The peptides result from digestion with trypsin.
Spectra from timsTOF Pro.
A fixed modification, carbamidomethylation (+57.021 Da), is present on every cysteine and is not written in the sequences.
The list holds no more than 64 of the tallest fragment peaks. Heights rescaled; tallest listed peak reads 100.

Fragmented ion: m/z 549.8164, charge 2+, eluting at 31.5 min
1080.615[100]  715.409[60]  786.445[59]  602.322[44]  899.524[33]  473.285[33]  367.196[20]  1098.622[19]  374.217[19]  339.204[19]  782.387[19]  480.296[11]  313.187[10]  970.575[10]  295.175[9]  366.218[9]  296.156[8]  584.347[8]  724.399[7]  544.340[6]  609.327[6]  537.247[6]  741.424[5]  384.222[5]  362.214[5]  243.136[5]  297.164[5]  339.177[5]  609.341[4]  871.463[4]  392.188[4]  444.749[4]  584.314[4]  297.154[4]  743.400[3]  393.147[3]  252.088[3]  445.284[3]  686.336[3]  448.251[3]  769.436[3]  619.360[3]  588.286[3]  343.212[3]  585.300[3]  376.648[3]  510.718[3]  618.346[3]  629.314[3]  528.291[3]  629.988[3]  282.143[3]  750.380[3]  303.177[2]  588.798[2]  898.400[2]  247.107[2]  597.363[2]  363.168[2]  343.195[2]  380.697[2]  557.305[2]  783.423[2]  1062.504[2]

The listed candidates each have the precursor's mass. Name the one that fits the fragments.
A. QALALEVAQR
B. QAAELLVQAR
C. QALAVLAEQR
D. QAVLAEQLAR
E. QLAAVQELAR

Option A, QALALEVAQR. The counts of b and y ions that match are 10 for A, 4 for B, 7 for C, 2 for D and 5 for E.

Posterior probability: 0.99
Marked peaks: 715.409 y6, 786.445 y7, 602.322 y5, 899.524 y8, 473.285 y4, 367.196 b4-17, 1098.622 prec, 374.217 y3, 313.187 b3, 970.575 y9, 295.175 b3-18, 366.218 b4-18, 296.156 b3-17, 609.327 b6-17, 384.222 b4, 243.136 int LE, 584.314 y5-18, 585.300 y5-17, 303.177 y2